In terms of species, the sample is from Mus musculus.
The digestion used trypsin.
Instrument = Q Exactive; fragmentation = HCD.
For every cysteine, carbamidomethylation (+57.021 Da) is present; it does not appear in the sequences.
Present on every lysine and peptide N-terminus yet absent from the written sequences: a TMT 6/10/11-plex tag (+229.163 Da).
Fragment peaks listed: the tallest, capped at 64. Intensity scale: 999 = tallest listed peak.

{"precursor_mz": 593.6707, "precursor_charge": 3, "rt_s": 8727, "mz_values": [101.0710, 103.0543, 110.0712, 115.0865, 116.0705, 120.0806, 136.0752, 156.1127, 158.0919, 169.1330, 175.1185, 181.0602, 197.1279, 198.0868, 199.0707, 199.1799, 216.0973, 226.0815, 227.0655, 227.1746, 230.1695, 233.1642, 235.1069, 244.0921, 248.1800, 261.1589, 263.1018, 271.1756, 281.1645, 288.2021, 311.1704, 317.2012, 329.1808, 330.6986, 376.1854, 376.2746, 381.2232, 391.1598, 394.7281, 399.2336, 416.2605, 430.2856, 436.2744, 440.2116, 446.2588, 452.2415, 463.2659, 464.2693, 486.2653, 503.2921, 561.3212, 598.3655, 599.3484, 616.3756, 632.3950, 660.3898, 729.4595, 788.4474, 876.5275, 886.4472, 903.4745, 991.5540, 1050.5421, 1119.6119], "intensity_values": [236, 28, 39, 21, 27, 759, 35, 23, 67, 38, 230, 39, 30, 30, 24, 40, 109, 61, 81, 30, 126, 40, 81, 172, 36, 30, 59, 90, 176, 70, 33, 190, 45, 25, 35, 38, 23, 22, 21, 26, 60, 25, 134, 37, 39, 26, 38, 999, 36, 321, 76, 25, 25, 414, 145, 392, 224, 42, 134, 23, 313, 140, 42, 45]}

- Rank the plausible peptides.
  SFPVQDFLLSQLR
Posterior probability: 99%

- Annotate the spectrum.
  175.1185: y1, 288.2021: y2, 416.2605: y3, 503.2921: y4, 616.3756: y5, 729.4595: y6, 876.5275: y7, 991.5540: y8, 1119.6119: y9, 317.2012: b1, 464.2693: b2, 561.3212: b3, 660.3898: b4, 788.4474: b5, 903.4745: b6, 1050.5421: b7, 158.0919: y1-NH3, 271.1756: y2-NH3, 399.2336: y3-NH3, 486.2653: y4-NH3, 598.3655: y5-H2O, 599.3484: y5-NH3, 446.2588: b2-H2O, 886.4472: b6-NH3, 436.2744: a2, 632.3950: a4, 169.1330: internal-PV-CO, 197.1279: internal-PV, 198.0868: internal-SQ-H2O, 199.1799: internal-LL-CO, 216.0973: internal-SQ, 227.1746: internal-LL, 233.1642: internal-FL-CO, 235.1069: internal-DF-CO, 244.0921: internal-QD, 261.1589: internal-FL, 263.1018: internal-DF, 311.1704: internal-LSQ-H2O, 329.1808: internal-LSQ, 376.1854: internal-DFL, 391.1598: internal-QDF, 440.2116: internal-PVQD, 101.0710: immonium Q, 120.0806: immonium F, 230.1695: tag ion

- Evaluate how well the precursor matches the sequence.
  The m/z should be 593.6716 in theory, so the error is -1.5 ppm.

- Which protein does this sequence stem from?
  Prolyl 3-hydroxylase 3 (P3h3, Q8CG70), residues 304 to 316.

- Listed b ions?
  b1, b2, b3, b4, b5, b6 and b7.

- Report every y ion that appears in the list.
  y1, y2, y3, y4, y5, y6, y7, y8 and y9.